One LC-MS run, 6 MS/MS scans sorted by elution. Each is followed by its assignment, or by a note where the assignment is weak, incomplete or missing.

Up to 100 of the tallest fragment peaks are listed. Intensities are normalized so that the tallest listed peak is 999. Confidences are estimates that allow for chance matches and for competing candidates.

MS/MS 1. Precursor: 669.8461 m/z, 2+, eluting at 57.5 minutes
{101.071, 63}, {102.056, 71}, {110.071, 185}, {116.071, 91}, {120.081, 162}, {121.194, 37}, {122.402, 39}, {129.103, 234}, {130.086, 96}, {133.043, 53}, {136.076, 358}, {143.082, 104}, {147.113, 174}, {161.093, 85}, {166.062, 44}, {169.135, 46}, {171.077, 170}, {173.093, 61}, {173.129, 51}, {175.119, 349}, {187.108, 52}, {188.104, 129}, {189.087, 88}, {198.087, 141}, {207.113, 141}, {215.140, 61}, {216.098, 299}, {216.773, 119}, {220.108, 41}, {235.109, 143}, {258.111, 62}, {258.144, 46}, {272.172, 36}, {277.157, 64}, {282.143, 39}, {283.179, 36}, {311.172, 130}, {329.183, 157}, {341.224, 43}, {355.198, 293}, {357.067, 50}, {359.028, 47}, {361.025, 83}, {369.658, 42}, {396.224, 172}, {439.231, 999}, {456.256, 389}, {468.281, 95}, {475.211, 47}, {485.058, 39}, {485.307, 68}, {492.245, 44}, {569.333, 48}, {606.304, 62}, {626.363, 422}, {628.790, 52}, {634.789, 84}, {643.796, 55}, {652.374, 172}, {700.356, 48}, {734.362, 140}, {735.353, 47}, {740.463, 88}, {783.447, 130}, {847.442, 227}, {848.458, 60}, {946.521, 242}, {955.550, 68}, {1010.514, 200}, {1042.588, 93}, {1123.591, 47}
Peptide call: NTLYLNMNSLR
Certainty: 0.99
Matched intensity: 25%
Cleavages seen: 5 of 10
Precursor neutral mass: 1337.678 Da
What each peak is: immonium Y 136.08, y1 175.12, a2 188.10, b2-H2O 198.09, b2 216.10, b3-H2O 311.17, b3 329.18, b4 492.25, y6 734.36, y7 847.44, y8 1010.51, y9 1123.59

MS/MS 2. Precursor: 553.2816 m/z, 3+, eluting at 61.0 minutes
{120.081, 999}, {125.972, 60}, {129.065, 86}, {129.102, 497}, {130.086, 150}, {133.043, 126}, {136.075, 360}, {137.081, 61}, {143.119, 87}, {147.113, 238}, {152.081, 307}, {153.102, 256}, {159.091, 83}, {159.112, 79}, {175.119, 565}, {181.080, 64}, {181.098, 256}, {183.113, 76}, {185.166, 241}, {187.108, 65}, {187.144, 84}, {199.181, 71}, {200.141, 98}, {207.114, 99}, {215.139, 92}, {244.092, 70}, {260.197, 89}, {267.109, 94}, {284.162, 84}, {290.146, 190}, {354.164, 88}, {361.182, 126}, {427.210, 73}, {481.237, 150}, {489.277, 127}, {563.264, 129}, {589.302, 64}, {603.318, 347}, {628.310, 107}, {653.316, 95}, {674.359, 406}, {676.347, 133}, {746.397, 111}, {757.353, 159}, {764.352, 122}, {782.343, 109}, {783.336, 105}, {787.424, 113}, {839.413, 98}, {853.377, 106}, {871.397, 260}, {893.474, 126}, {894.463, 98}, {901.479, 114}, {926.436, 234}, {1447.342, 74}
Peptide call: (ac)-HSTIFENLANKADR
Certainty: 0.70
Precursor neutral mass: 1656.823 Da
What each peak is: immonium F 120.08, a1 152.08, y1 175.12, y3 2+ 181.10, TI-CO internal 187.14, KA internal 200.14, TI internal 215.14, EN internal 244.09, b2 267.11, y2 290.15, y3 361.18, b4 481.24, y4 489.28, y10 2+ 589.30, y5 603.32, b5 628.31, y6 674.36, b6 757.35, b7-H2O 853.38, b7 871.40, y8 901.48

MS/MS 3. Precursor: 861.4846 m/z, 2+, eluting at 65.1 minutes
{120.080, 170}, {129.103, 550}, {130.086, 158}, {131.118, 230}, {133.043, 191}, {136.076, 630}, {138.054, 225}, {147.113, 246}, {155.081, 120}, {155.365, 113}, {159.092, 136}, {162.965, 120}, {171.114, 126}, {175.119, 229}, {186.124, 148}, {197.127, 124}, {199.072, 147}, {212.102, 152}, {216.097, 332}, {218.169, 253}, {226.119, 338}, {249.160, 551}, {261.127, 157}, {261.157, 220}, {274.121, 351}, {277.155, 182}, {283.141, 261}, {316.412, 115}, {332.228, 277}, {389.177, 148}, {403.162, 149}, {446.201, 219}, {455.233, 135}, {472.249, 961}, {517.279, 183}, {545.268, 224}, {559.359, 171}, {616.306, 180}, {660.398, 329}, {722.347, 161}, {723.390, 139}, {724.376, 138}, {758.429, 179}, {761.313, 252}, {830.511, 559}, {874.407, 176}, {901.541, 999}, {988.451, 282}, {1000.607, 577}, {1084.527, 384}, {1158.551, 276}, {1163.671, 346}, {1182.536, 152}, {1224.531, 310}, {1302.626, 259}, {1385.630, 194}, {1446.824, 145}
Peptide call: YLGPQYVAGITNLK(cam)K
Certainty: 0.90
Matched intensity: 43%
Cleavages seen: 9 of 14
Precursor neutral mass: 1720.955 Da
What each peak is: y1-H2O 129.10, y1-NH3 130.09, immonium Y 136.08, y1 147.11, a2 249.16, b2 277.16, GPQ internal 283.14, y2 332.23, PQY internal 389.18, GPQY internal 446.20, y4 559.36, PQYVAG internal 616.31, y5 660.40, b6 722.35, y7 830.51, y8 901.54, y9 1000.61, y10 1163.67

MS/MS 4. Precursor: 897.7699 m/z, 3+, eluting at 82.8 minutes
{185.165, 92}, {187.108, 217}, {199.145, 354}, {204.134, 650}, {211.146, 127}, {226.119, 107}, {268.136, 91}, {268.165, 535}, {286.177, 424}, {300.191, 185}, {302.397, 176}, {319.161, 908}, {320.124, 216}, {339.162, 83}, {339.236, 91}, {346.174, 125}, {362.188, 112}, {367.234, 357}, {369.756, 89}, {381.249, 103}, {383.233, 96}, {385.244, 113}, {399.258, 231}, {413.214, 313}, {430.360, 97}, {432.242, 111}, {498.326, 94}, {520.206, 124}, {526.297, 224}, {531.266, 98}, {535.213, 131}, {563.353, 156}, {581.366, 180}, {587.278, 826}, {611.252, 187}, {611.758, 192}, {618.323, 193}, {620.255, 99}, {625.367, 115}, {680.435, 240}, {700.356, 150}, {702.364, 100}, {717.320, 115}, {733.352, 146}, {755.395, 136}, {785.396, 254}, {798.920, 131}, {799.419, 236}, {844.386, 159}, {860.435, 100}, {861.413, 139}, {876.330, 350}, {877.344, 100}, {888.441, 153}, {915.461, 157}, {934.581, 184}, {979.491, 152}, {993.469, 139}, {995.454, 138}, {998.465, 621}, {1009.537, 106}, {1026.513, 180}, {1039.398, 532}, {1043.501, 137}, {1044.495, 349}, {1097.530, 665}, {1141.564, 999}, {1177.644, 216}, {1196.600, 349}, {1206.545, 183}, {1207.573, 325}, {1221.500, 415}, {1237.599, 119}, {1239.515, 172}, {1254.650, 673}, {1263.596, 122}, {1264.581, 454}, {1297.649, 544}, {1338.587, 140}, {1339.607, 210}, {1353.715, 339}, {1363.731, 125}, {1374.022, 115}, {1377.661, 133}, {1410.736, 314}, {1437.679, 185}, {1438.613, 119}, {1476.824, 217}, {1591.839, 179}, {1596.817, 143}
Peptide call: RM(ox)PC(cam)AEDYLSVVLN(deam)QLC(cam)VLHEK
Certainty: 0.70
Not ruled out: RM(ox)PC(cam)AEDYLSVVLNQ(deam)LC(cam)VLHEK (0.15)
Precursor neutral mass: 2690.288 Da
What each peak is for the first candidate: SVV-H2O internal 268.17, SVV internal 286.18, LSV internal 300.19, LSVV internal 399.26, y3 413.21, b8 2+ 520.21, y4 526.30, b10-H2O 2+ 611.25, b10-H2O 2+ iso1 611.76, b10 2+ 620.26, y5 625.37, y6 785.40, b7 876.33, b8 1039.40, y9 1141.56, b10-H2O 1221.50, b10 1239.52, y10 1254.65, b21-NH3 2+ 1264.58, b11 1338.59, y11 1353.72

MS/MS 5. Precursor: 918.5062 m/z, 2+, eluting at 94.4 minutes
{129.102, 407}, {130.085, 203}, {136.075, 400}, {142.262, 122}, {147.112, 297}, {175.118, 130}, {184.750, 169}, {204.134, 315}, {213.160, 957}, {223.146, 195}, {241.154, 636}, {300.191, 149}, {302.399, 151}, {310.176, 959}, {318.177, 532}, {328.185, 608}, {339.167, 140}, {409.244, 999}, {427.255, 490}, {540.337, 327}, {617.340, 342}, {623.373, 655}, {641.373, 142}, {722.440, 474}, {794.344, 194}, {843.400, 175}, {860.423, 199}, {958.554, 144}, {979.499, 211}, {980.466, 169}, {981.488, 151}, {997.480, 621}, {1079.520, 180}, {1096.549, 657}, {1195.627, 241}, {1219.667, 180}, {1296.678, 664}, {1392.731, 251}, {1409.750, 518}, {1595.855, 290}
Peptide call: (ac)-VVSVLTVVHQDWLNGK
Certainty: 0.90
Matched intensity: 87%
Cleavages seen: 12 of 15
Precursor neutral mass: 1834.998 Da
What each peak is: y1-H2O 129.10, y1-NH3 130.09, y1 147.11, y2 204.13, a2 213.16, b2-H2O 223.15, b2 241.15, a3 300.19, b3-H2O 310.18, y3 318.18, b3 328.19, b4-H2O 409.24, b4 427.26, b5 540.34, y5 617.34, b6-H2O 623.37, b7-H2O 722.44, y7-NH3 843.40, y7 860.42, y8-NH3 980.47, y8 997.48, y9-NH3 1079.52, y9 1096.55, y10 1195.63, b11 1219.67, y11 1296.68, y12-NH3 1392.73, y12 1409.75, y14 1595.86

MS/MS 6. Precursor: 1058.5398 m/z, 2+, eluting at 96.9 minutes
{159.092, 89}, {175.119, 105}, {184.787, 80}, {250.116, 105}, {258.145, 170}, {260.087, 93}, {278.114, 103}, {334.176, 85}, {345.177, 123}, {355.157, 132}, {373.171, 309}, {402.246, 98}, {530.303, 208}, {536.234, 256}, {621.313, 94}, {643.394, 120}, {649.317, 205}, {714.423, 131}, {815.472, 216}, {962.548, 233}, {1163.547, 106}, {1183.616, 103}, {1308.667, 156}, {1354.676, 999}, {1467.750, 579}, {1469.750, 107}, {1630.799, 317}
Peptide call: IDSGLYLGS(fo)GYFTAIQNLR
Certainty: 0.85
Matched intensity: 72%
Cleavages seen: 10 of 18
Precursor neutral mass: 2115.065 Da
What each peak is: y1 175.12, SGL internal 258.15, DSG internal 260.09, GLY internal 334.18, a4 345.18, b4-H2O 355.16, b4 373.17, y3 402.25, y4 530.30, y5 643.39, b6 649.32, y6 714.42, y7 815.47, y8 962.55, y12 1354.68, y13 1467.75

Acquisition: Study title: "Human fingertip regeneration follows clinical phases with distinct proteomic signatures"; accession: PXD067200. Sample species: Homo sapiens. Sample details: material: wound fluid; clinical group: fingertip amputation wound; treatment: silicone finger cap. Enzyme: trypsin. Spectra from Q Exactive HF.